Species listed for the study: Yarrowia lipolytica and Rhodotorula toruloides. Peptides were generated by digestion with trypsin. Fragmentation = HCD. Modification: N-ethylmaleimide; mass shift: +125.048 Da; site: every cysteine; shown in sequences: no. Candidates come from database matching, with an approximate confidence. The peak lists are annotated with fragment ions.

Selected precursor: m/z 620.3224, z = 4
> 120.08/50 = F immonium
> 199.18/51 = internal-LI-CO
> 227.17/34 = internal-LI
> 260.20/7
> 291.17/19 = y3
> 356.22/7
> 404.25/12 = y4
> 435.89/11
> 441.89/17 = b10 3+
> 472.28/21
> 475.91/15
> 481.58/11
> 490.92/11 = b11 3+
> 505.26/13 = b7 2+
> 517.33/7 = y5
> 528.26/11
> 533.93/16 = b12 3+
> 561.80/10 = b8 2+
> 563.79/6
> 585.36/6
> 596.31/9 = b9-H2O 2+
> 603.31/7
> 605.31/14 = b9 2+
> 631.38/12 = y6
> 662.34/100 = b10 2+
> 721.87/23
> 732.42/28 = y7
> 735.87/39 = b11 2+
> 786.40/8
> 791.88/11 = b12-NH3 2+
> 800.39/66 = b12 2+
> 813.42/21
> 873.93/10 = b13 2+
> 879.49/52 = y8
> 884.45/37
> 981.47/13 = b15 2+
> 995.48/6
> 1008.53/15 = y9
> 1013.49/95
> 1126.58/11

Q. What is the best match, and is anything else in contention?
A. {"RRPWFHELSNFEFTNLISGK": "almost certain, 99%"}